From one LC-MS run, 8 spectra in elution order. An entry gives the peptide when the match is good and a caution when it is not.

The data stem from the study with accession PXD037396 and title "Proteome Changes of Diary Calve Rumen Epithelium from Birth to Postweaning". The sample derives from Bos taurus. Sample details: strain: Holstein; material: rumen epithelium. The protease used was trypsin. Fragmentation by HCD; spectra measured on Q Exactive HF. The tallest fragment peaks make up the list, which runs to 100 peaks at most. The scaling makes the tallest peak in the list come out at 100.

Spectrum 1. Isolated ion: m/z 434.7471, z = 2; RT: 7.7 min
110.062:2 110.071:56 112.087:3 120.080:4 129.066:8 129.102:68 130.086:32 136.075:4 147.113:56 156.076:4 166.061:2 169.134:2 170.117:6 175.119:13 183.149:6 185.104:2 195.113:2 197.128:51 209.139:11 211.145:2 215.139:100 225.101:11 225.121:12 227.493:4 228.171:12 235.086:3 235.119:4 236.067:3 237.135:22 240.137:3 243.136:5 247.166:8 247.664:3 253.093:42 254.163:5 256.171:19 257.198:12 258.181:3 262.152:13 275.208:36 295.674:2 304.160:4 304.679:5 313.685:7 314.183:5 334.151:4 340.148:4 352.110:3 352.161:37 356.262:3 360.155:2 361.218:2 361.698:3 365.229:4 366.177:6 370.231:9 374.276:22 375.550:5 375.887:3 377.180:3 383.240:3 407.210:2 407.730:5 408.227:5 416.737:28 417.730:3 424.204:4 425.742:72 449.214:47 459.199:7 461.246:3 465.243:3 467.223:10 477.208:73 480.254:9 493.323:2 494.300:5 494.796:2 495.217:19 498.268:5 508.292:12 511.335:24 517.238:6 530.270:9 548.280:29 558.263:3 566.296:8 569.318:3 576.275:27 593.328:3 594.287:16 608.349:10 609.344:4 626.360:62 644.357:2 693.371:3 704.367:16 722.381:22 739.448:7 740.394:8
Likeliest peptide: EIDHVKK [75%]; alternatively ELDHVKK [20%]
I/L variants: identical fragment masses.
Peak labels (first sequence): 110.07 -> imm. H, 129.10 -> y1-H2O, 130.09 -> y1-NH3, 147.11 -> y1, 209.14 -> internal HV-CO, 215.14 -> a2, 225.12 -> b2-H2O, 228.17 -> internal VK, 237.14 -> internal HV, 243.14 -> b2, 253.09 -> internal DH, 256.17 -> y4(2+), 257.20 -> y2-H2O, 258.18 -> y2-NH3, 275.21 -> y2, 304.68 -> y5-H2O(2+), 313.69 -> y5(2+), 340.15 -> b3-H2O, 352.16 -> internal DHV, 361.22 -> y6-H2O(2+), 361.70 -> b6(2+), 365.23 -> internal HVK, 366.18 -> internal IDH, 370.23 -> y6(2+), 374.28 -> y3, 425.74 -> parent-H2O(2+), 465.24 -> internal IDHV, 467.22 -> a4, 477.21 -> b4-H2O, 480.25 -> internal DHVK, 493.32 -> y4-H2O, 495.22 -> b4, 511.34 -> y4, 566.30 -> a5, 576.28 -> b5-H2O, 594.29 -> b5, 608.35 -> y5-H2O, 609.34 -> y5-NH3, 626.36 -> y5, 704.37 -> b6-H2O, 722.38 -> b6, 739.45 -> y6

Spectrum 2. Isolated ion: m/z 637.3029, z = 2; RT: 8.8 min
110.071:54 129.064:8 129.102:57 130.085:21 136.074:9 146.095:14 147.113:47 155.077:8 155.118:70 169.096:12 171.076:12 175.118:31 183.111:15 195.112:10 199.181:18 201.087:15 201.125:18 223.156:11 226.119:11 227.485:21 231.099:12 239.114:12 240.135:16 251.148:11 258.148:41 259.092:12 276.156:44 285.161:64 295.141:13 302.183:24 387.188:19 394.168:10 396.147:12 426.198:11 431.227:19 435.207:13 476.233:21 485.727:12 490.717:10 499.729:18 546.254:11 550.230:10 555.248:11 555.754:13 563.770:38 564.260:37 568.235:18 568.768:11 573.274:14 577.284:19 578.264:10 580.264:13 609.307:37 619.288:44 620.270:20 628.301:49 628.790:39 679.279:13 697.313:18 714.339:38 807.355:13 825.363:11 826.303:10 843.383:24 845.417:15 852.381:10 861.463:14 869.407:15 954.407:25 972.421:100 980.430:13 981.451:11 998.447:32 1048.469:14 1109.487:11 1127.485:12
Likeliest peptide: (+26)-FKEEHTAEEK [30%]; alternatively anything else [70%]
Peak labels: 110.07 -> imm. H, 129.10 -> y1-H2O, 130.09 -> y1-NH3, 146.10 -> a1, 147.11 -> y1, 201.09 -> internal AE, 239.11 -> internal HT, 258.15 -> y2-H2O, 259.09 -> internal EE, 276.16 -> y2, 285.16 -> b2-NH3, 302.18 -> b2, 387.19 -> y3-H2O, 396.15 -> internal EEH, 426.20 -> b7-H2O(2+), 431.23 -> b3, 435.21 -> b7(2+), 476.23 -> y4, 499.73 -> b8(2+), 555.25 -> b9-H2O(2+), 555.75 -> b9-H2O(2+) M+1, 564.26 -> b9(2+), 577.28 -> y5, 628.30 -> parent-H2O(2+), 628.79 -> parent-NH3(2+), 697.31 -> y6-NH3, 714.34 -> y6, 825.36 -> y7-H2O, 843.38 -> y7, 852.38 -> b7-NH3, 869.41 -> b7, 954.41 -> y8-H2O, 972.42 -> y8, 980.43 -> b8-H2O, 981.45 -> b8-NH3, 998.45 -> b8, 1109.49 -> b9-H2O, 1127.49 -> b9

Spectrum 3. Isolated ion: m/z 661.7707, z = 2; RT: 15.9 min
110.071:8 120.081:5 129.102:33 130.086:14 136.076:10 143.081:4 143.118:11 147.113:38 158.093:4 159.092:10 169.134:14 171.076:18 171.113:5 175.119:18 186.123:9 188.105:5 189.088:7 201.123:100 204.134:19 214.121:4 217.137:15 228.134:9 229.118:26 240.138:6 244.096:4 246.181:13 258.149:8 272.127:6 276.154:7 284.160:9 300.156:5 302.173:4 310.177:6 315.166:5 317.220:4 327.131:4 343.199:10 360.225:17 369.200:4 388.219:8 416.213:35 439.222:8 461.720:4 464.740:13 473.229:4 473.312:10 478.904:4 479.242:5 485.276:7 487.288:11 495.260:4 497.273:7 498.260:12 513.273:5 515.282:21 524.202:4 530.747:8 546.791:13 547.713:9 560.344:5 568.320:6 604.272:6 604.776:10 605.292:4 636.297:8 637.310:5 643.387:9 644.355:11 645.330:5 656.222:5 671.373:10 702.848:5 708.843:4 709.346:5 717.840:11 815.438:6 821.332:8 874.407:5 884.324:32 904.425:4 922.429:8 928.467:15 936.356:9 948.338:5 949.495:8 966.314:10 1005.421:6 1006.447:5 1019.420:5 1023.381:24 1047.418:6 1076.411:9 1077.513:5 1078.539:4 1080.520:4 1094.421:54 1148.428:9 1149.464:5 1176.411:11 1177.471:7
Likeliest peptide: DIASDTSGDYEK and a sodium ion in place of a proton (+21.982 Da), position not fixed by the fragments [90%]
Peak labels: 129.10 -> y1-H2O, 130.09 -> y1-NH3, 136.08 -> imm. Y, 147.11 -> y1, 201.12 -> a2, 229.12 -> b2, 258.15 -> y2-H2O, 276.15 -> y2, 300.16 -> b3, 439.22 -> y3, 524.20 -> b5, 547.71 -> y10(2+), 884.32 -> b9, 936.36 -> y8, 1023.38 -> y9, 1076.41 -> y10-H2O, 1094.42 -> y10, 1148.43 -> a11, 1176.41 -> b11

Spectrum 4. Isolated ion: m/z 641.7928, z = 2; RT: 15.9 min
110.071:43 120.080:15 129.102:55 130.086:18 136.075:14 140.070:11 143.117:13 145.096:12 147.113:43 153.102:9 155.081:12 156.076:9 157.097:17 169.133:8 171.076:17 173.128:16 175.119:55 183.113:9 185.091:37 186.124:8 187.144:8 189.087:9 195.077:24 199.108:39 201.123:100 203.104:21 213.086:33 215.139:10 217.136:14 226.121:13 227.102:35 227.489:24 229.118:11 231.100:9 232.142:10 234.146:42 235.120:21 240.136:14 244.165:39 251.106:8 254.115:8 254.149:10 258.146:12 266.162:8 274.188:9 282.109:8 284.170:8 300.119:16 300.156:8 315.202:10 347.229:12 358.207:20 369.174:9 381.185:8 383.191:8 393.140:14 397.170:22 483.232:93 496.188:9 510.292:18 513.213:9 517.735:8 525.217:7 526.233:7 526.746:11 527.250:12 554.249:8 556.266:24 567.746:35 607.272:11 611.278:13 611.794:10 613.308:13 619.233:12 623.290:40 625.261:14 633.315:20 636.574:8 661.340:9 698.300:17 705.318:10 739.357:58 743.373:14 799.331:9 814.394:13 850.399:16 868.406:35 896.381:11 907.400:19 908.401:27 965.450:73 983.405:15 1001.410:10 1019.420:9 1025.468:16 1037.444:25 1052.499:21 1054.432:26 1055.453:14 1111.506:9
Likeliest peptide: ETSPENN(deam)YLSK [60%]; alternatively ETSPEN(deam)NYLSK [35%]
The site of the modification is ambiguous.
Peak labels (first sequence): 129.10 -> y1-H2O, 130.09 -> y1-NH3, 136.08 -> imm. Y, 147.11 -> y1, 203.10 -> a2, 213.09 -> b2-H2O, 231.10 -> b2, 234.15 -> y2, 300.12 -> b3-H2O, 347.23 -> y3, 393.14 -> internal NN(deam)Y, 397.17 -> b4-H2O, 483.23 -> y8(2+), 510.29 -> y4, 517.74 -> y9-H2O(2+), 526.75 -> y9(2+), 527.25 -> y9(2+) M+1, 619.23 -> internal PENN(deam)Y, 739.36 -> y6, 850.40 -> y7-H2O, 868.41 -> y7, 965.45 -> y8, 1052.50 -> y9

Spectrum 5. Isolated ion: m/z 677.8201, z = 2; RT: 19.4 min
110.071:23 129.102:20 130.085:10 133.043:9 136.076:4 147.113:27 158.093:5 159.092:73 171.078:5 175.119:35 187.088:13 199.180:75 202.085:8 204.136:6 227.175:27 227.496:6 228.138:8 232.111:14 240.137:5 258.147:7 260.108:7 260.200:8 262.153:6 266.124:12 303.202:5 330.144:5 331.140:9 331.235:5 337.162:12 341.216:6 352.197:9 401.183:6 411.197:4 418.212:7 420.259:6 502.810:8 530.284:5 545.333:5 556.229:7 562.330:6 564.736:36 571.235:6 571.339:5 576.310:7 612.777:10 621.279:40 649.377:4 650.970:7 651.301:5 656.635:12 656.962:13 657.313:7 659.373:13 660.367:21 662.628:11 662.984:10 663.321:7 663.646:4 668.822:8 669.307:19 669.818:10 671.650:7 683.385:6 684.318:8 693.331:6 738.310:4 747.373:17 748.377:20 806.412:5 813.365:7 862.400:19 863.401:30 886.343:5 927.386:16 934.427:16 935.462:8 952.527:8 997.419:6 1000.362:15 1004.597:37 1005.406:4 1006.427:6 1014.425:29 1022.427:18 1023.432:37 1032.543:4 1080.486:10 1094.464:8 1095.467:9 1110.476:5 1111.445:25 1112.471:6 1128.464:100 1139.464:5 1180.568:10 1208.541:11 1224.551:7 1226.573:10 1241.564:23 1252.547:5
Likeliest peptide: ILNSNELC(cam)GGQK and a sodium ion in place of a proton (+21.982 Da), position not fixed by the fragments [90%]
Peak labels: 129.10 -> y1-H2O, 130.09 -> y1-NH3, 133.04 -> imm. C(cam), 147.11 -> y1, 199.18 -> a2, 227.18 -> b2, 258.15 -> y2-NH3, 341.22 -> b3, 556.23 -> y10-NH3(2+), 564.74 -> y10(2+), 612.78 -> y11-NH3(2+), 621.28 -> y11(2+), 668.82 -> parent-H2O(2+), 669.31 -> parent-NH3(2+), 693.33 -> b6, 806.41 -> b7, 813.37 -> y7, 927.39 -> y8, 997.42 -> y9-NH3, 1006.43 -> b9-NH3, 1014.43 -> y9, 1080.49 -> b10, 1110.48 -> y10-H2O, 1111.45 -> y10-NH3, 1128.46 -> y10, 1208.54 -> b11, 1224.55 -> y11-NH3, 1241.56 -> y11

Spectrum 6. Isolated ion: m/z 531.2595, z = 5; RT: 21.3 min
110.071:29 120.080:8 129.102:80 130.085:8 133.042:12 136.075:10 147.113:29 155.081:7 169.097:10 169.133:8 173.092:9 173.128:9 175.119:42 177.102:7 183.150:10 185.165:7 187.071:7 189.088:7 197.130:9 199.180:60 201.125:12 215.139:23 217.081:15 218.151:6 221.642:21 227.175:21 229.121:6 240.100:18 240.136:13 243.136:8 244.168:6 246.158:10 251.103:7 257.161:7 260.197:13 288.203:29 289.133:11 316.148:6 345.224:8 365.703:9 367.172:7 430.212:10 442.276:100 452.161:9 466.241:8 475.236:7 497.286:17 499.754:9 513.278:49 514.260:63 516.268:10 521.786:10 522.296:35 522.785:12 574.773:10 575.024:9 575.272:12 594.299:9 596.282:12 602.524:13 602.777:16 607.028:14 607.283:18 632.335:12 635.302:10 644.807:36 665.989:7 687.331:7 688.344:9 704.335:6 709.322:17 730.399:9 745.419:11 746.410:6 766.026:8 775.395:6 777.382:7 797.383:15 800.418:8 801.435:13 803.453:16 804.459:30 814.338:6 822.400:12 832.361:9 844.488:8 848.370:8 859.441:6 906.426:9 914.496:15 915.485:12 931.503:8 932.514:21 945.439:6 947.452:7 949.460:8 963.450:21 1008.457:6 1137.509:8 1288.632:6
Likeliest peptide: LLEGEDC(cam)KLPAHPC(cam)ATEC(cam)KPAVR isolated at M+1 [99%]
Modified residues: carbamidomethylation on C7, carbamidomethylation on C14 and carbamidomethylation on C18
Bonds covered: 12 of 22
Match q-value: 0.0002
Peak labels: 110.07 -> imm. H, 133.04 -> imm. C(cam), 175.12 -> y1, 199.18 -> a2, 221.64 -> y4(2+), 227.18 -> b2, 257.16 -> y2-NH3, 345.22 -> y3, 365.70 -> y6(2+), 430.21 -> y11(3+), 442.28 -> y4, 516.27 -> y9(2+), 596.28 -> y10(2+), 644.81 -> y11(2+), 704.34 -> y12-H2O(2+), 730.40 -> y6, 766.03 -> y20(3+), 797.38 -> y14(2+), 859.44 -> y7, 945.44 -> b8

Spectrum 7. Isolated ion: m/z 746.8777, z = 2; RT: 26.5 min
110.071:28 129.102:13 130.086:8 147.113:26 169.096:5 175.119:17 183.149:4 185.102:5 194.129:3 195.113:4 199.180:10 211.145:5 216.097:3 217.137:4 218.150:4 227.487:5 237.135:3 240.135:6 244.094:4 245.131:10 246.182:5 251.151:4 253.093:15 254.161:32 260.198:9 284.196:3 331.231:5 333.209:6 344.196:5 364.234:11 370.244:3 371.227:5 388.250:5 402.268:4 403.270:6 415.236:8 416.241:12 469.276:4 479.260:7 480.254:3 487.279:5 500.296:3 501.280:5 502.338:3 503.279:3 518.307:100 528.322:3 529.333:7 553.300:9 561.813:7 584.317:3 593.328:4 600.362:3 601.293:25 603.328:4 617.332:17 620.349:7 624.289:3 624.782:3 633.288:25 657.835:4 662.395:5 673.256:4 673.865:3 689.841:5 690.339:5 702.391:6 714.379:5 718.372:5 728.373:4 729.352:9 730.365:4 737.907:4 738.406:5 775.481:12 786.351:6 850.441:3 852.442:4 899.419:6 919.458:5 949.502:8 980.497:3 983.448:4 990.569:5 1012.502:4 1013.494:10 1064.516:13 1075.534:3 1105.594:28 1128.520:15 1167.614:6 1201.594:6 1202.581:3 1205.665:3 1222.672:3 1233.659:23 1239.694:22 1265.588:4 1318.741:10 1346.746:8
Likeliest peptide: LLHDYQELM(ox)SVK isolated at M+1 [99%]
Modified residues: oxidation on M9
Bonds covered: 10 of 11
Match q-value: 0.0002
Peak labels: 110.07 -> imm. H, 129.10 -> y1-H2O, 130.09 -> y1-NH3, 147.11 -> y1, 199.18 -> a2, 246.18 -> y2, 333.21 -> y3, 364.23 -> b3, 479.26 -> b4, 480.25 -> y4, 529.33 -> y5-CH4SO, 593.33 -> y5, 601.29 -> y10-CH4SO(2+), 624.29 -> y10-H2O(2+), 624.78 -> y10-NH3(2+), 633.29 -> y10(2+), 657.84 -> y11-CH4SO(2+), 689.84 -> y11(2+), 690.34 -> y11(2+) M+1, 714.38 -> parent-CH4SO(2+), 850.44 -> y7, 899.42 -> b7, 949.50 -> y8-CH4SO, 1012.50 -> b8, 1013.49 -> y8, 1064.52 -> y9-CH4SO, 1128.52 -> y9, 1265.59 -> y10

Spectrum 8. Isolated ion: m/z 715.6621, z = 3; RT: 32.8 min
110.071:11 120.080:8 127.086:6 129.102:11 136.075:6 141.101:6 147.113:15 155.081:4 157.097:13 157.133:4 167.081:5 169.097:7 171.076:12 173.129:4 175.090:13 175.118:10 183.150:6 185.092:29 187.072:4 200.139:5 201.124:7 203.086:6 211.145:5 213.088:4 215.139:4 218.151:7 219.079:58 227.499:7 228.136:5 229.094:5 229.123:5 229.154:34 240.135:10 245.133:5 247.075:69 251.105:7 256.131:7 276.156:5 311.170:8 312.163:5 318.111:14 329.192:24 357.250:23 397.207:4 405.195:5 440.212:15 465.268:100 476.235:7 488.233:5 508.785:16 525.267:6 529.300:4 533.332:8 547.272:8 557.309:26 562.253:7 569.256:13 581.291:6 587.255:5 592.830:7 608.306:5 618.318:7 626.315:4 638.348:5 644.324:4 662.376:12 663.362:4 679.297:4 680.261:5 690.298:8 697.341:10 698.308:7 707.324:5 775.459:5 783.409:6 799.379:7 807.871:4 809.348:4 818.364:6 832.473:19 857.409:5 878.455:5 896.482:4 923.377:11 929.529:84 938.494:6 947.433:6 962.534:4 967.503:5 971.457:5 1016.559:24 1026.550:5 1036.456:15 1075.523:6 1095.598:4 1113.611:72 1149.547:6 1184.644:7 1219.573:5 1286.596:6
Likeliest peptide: AMN(deam)NVQAEHILNSC(cam)C(cam)GLGR [45%]; alternatively AMNNVQAEHILNSC(cam)C(cam)GLGR isolated at M+1 [30%]; alternatively anything else [25%]
A deamidated peptide is hard to tell from a heavier isotope of the unmodified one.
Peak labels (first sequence): 110.07 -> imm. H, 175.09 -> a2, 175.12 -> y1, 203.09 -> b2, 318.11 -> b3, 807.87 -> y14(2+), 809.35 -> y7, 857.41 -> y15(2+), 923.38 -> y8, 1036.46 -> y9, 1149.55 -> y10, 1286.60 -> y11